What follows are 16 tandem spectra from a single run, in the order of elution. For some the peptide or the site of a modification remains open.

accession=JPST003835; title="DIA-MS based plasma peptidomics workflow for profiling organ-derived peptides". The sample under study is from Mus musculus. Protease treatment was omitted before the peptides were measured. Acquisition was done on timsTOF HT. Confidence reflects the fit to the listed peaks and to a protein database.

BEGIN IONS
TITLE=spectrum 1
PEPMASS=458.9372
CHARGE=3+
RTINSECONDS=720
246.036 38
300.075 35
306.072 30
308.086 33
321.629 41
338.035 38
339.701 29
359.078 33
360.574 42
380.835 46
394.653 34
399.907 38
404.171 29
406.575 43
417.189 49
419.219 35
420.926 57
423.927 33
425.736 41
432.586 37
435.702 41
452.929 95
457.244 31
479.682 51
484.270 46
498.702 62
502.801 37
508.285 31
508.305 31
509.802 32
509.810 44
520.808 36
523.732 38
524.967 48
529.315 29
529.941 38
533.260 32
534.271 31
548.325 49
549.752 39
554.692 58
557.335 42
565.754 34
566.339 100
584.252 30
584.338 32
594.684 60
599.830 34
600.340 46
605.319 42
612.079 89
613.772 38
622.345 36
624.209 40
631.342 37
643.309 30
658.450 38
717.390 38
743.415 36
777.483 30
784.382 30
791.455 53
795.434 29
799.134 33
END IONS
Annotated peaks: [(452.93, "p-H2O+++"), (509.80, "y9++"), (557.34, "y10-H2O++"), (566.34, "y10++"), (584.34, "b5+"), (622.35, "b11++"), (791.46, "y7+")]
Proposed sequence: DKINLSQKKTSL
Certainty: doubtful

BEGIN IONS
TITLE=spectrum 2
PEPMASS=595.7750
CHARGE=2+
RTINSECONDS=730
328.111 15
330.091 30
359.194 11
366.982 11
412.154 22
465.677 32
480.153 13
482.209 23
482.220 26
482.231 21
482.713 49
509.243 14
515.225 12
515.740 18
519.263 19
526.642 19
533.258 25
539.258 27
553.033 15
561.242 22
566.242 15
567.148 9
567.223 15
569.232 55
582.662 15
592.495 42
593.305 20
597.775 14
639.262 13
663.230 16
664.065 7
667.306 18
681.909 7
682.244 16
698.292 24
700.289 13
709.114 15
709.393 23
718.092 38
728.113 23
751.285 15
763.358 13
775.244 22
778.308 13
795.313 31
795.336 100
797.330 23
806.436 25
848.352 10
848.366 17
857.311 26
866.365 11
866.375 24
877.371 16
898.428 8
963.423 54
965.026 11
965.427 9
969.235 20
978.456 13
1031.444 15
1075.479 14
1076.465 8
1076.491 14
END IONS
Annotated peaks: [(328.11, "y3-NH3+"), (482.21, "y9++"), (569.23, "y5+"), (778.31, "y7-NH3+"), (795.34, "y7+"), (848.35, "y8-H2O+"), (866.37, "y8+"), (963.42, "y9+"), (1075.48, "b11+"), (1076.49, "y10+")]
Proposed sequence: GGLPAPEHSDNP
Certainty: confident
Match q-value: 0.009
Protein match: Alpha-aminoadipic semialdehyde synthase, mitochondrial (Aass, Q99K67)
Location: 634-645
Order not fixed by the main ion series: P6-E7, H8-N11

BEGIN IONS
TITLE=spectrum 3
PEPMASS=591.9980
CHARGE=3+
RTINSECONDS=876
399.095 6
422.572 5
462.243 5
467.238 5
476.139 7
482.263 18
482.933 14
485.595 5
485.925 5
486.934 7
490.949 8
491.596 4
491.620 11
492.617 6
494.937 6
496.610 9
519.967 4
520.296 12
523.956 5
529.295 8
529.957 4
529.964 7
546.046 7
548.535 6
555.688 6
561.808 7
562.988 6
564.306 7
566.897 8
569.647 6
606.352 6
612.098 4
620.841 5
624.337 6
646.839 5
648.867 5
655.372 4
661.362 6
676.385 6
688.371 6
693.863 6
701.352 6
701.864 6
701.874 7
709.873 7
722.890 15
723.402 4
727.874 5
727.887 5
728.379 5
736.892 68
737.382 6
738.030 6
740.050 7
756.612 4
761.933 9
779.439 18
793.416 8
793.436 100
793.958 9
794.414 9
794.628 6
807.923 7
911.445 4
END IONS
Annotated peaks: [(723.40, "y12++"), (727.89, "b12-H2O++"), (728.38, "b12-NH3++"), (736.89, "b12++"), (793.44, "b13++")]
Proposed sequence: LSKYKDTFYVQVLVA
Certainty: tentative

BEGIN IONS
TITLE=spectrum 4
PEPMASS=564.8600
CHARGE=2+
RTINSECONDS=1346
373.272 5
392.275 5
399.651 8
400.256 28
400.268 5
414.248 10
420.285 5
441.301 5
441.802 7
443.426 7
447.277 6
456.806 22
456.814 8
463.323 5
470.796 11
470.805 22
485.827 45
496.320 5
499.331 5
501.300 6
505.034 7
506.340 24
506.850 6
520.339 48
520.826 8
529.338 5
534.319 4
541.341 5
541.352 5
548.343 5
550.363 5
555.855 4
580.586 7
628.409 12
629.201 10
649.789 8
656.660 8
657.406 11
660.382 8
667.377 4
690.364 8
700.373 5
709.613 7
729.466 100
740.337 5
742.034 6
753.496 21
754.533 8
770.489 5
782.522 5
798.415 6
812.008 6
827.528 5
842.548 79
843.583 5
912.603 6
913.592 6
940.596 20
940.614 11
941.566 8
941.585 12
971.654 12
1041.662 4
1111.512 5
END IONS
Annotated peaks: [(400.26, "b4+"), (470.81, "b10++"), (520.34, "b11++"), (555.86, "p-H2O++"), (729.47, "y8+"), (842.55, "y9+"), (912.60, "a10+"), (913.59, "y10+"), (940.60, "b10+")]
Proposed sequence: KSALKKAVGGVA
Certainty: fairly confident
Also possible: SAKITRLGLVA [doubtful]
More than one peptide fits the precursor and some of the fragments.
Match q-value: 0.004
Order not fixed by the main ion series: K1-S2, K5-G10

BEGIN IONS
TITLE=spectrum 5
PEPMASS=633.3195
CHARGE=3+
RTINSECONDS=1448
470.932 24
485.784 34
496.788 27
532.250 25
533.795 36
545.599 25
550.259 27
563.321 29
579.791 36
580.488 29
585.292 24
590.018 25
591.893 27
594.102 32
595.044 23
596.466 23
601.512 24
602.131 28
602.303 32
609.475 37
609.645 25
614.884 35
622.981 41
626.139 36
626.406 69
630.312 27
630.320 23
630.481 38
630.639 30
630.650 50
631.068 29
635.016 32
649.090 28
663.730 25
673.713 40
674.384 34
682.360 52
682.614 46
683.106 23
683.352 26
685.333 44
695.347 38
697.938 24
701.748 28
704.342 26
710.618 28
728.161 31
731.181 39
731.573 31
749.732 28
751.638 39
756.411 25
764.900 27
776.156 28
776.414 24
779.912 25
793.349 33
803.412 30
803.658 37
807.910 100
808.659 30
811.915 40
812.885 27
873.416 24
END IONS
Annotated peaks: -
Proposed sequence: not identified

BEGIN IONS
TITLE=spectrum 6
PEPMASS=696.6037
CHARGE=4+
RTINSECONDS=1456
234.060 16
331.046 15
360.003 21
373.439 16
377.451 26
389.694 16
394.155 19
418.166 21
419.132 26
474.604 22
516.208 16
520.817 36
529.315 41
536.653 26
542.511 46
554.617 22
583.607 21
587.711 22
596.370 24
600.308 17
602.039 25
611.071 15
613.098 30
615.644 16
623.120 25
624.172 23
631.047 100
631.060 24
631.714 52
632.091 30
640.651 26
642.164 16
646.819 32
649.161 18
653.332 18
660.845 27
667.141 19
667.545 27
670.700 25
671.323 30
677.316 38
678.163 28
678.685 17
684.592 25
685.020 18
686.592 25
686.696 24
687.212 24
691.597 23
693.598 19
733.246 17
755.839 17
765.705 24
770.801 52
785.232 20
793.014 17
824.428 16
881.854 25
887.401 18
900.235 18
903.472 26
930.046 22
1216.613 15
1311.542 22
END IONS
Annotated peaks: -
Proposed sequence: unassigned

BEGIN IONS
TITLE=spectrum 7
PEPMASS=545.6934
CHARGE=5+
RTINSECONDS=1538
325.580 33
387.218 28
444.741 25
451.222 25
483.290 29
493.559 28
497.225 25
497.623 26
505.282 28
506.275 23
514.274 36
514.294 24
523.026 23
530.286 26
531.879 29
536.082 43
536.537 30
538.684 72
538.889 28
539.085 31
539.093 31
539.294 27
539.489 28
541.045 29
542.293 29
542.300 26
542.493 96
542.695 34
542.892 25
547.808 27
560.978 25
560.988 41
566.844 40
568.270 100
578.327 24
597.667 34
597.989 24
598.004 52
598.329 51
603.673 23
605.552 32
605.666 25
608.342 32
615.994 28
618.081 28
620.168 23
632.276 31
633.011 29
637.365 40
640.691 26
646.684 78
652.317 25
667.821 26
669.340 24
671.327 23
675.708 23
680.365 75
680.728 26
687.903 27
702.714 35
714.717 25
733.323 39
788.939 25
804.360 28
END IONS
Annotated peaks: -
Proposed sequence: no reliable match

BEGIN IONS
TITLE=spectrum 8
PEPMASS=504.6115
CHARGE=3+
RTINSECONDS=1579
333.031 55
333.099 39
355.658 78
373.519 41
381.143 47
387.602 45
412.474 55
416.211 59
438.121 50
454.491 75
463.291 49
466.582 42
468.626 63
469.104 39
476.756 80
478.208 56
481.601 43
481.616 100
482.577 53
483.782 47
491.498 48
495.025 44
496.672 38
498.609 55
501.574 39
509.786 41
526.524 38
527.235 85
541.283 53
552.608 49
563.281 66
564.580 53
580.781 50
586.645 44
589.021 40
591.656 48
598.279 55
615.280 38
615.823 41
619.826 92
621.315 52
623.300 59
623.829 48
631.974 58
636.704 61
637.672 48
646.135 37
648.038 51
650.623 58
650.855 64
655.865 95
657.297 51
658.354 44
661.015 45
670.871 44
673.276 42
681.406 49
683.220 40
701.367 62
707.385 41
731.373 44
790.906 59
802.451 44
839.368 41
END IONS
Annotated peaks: [(416.21, "b6++"), (483.78, "y7++"), (498.61, "p-H2O+++"), (563.28, "b8++"), (619.83, "b9++"), (681.41, "y5+")]
Proposed sequence: NRFQERFFLVR
Certainty: doubtful
Also possible: PTLRTAIAAAQSGTPG [doubtful]
More than one peptide fits the precursor and some of the fragments.

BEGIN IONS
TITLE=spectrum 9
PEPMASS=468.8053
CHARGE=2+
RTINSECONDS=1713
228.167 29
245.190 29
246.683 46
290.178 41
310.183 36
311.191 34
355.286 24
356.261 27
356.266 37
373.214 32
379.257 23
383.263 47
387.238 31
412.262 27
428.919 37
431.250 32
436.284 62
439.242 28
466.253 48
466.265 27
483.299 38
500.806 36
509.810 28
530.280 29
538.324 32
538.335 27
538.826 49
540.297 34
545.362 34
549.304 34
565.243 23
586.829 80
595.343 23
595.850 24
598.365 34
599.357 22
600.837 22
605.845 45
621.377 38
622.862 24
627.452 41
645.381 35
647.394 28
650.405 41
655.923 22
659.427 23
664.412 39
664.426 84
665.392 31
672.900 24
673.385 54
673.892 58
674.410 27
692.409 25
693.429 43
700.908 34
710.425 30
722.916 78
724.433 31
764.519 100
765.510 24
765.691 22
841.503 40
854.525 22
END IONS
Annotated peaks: [(245.19, "y2+"), (466.25, "b4+"), (627.45, "y5+"), (664.43, "a6+"), (674.41, "b6-H2O+"), (692.41, "b6+"), (764.52, "y6+")]
Proposed sequence: ATHRLLLL
Certainty: tentative

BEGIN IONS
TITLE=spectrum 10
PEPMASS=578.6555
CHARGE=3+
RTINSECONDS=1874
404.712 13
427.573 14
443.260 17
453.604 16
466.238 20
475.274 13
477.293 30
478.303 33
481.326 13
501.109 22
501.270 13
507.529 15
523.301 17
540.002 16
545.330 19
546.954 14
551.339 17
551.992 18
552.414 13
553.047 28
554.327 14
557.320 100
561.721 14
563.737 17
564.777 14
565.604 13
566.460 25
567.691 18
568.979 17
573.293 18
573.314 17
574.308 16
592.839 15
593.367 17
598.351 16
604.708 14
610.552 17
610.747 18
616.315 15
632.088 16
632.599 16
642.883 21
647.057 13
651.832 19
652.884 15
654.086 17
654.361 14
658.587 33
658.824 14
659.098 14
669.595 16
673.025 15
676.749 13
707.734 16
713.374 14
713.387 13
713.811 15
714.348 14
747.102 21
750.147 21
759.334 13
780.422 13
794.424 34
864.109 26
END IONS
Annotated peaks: -
Proposed sequence: no peptide assigned

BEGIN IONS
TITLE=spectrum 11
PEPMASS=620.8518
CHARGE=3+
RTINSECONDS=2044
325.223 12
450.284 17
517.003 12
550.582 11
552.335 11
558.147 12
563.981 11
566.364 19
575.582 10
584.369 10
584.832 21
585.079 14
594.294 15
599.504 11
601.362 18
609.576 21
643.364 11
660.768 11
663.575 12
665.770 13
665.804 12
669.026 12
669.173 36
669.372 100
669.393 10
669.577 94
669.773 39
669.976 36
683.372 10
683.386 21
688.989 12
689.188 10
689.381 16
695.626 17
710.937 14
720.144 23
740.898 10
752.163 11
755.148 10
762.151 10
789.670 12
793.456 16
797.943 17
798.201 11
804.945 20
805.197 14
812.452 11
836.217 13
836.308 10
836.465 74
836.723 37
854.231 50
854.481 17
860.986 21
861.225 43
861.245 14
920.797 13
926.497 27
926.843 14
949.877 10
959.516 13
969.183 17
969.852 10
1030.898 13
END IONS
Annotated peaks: -
Proposed sequence: unknown

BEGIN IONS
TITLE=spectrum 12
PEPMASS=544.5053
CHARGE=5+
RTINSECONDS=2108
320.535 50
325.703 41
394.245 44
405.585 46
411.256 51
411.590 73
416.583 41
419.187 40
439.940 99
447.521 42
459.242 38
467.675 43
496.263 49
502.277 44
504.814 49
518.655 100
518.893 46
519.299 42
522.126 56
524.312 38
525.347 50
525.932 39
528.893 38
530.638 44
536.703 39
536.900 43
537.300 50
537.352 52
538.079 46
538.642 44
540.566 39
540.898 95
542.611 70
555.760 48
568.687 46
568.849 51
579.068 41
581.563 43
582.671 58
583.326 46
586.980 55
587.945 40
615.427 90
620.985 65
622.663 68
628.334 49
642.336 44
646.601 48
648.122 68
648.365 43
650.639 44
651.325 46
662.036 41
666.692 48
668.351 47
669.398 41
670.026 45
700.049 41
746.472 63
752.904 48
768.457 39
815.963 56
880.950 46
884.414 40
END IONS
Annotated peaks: -
Proposed sequence: unidentified

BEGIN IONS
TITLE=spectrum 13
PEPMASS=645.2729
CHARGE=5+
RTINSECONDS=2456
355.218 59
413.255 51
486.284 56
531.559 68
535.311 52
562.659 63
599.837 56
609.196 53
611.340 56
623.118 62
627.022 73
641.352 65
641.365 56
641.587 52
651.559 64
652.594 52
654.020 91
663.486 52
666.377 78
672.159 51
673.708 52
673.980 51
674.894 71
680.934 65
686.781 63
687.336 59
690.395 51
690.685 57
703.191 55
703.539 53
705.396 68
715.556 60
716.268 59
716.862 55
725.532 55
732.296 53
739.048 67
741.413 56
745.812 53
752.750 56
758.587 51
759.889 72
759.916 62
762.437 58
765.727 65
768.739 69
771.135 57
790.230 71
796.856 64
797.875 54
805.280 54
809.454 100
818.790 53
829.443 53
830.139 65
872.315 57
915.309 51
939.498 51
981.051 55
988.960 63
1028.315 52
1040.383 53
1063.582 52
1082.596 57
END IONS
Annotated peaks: -
Proposed sequence: unknown

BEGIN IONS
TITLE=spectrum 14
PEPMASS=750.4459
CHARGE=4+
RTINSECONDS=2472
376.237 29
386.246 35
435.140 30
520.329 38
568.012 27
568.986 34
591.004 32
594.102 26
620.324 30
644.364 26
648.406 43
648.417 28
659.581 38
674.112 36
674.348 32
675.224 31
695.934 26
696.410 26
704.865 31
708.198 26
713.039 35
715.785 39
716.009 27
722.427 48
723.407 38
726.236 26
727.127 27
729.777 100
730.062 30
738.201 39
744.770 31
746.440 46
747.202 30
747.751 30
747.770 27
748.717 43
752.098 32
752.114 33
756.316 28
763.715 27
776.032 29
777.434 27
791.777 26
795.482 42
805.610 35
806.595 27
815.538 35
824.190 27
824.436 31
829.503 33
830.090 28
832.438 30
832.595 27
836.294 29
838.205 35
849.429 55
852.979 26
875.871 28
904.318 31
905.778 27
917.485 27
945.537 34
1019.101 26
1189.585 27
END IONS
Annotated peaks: -
Proposed sequence: unidentified

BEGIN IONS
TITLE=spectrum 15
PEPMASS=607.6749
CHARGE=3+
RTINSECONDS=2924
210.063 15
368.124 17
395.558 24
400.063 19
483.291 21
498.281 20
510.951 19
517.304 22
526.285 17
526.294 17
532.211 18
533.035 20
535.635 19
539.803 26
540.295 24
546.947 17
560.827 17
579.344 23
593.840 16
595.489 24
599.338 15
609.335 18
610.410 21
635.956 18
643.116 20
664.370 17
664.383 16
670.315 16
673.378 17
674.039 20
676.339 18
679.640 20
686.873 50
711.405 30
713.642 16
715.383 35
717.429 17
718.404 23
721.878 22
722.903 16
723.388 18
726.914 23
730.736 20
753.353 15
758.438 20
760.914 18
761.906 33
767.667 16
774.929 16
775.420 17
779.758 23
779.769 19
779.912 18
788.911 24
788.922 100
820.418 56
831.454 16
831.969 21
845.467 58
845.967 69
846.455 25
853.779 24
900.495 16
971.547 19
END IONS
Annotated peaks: -
Proposed sequence: no confident match

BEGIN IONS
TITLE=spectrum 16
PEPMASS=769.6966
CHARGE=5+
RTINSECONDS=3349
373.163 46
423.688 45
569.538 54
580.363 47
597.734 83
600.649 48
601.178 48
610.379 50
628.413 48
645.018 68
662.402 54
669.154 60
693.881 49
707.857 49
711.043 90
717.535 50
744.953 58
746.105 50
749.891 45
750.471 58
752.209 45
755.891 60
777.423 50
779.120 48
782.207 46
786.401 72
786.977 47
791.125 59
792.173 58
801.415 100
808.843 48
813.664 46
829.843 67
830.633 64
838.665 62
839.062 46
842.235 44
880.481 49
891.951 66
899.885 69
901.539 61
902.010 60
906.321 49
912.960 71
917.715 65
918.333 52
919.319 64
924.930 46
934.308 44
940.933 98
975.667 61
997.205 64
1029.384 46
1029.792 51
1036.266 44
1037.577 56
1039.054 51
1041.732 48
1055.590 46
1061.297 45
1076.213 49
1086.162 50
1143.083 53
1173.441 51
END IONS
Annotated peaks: -
Proposed sequence: no confident match